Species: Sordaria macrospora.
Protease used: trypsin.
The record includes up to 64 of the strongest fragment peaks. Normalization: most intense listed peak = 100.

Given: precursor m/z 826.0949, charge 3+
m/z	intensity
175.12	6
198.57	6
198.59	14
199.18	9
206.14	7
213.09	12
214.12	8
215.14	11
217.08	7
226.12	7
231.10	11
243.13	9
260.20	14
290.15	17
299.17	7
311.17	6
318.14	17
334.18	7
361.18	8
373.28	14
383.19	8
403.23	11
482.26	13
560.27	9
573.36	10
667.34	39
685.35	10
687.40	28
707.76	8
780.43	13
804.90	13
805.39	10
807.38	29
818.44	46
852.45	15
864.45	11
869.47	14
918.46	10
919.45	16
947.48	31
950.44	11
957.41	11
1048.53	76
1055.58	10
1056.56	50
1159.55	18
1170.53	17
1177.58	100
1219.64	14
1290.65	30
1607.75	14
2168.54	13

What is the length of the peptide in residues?
23 residues in total.

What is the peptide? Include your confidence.
EGITVNAIAPGYIETEMNEALLK
Probability: 99%

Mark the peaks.
| m/z | ion |
|---|---|
| 213.09 | internal ET-H2O |
| 214.12 | internal VN |
| 215.14 | internal IT |
| 226.12 | internal APG |
| 231.10 | internal ET |
| 243.13 | internal IE |
| 260.20 | y2 |
| 299.17 | internal NAI |
| 318.14 | internal PGY |
| 373.28 | y3 |
| 383.19 | b4-H2O |
| 482.26 | b5-H2O |
| 573.36 | y5 |
| 667.34 | b7-H2O |
| 685.35 | b7 |
| 687.40 | y6 |
| 780.43 | b8-H2O |
| 818.44 | y7 |
| 852.45 | b9-NH3 |
| 869.47 | b9 |
| 947.48 | y8 |
| 1048.53 | y9 |
| 1159.55 | y10-H2O |
| 1177.58 | y10 |
| 1290.65 | y11 |

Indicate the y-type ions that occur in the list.
y2, y3, y5, y6, y7, y8, y9, y10 and y11.

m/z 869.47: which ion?
What appears at m/z 869.47 is b9, namely the first 9 residues (EGITVNAIA), charge 1+.

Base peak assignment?
The peak at m/z 1177.58 is assigned to y10, which represents the last 10 residues (ETEMNEALLK), charge 1+.